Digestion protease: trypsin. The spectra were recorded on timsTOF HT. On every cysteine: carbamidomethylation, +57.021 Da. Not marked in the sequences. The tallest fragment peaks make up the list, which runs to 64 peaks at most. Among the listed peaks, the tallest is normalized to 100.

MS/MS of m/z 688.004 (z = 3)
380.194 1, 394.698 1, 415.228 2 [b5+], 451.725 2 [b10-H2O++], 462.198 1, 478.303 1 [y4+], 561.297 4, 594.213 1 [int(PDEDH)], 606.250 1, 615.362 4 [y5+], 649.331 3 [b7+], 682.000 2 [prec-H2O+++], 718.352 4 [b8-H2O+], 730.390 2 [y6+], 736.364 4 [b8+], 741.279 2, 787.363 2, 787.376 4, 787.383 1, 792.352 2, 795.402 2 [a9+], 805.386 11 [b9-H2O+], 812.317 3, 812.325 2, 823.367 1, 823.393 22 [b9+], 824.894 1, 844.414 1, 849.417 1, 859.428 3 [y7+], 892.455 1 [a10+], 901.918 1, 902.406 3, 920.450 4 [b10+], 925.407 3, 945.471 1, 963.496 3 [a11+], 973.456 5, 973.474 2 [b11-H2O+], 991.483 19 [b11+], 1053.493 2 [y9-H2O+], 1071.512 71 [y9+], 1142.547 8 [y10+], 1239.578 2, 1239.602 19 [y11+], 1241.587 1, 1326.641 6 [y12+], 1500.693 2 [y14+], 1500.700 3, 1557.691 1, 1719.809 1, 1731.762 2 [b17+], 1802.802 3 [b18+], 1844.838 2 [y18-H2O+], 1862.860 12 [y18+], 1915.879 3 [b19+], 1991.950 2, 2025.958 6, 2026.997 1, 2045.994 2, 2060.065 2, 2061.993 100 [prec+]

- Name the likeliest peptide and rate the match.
  AKGSAFSSSPAPDEDHFAIK
Confidence: confident
Alternative assignments: none close

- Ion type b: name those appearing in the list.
  b5, b7, b8, b9, b10, b11, b17, b18 and b19.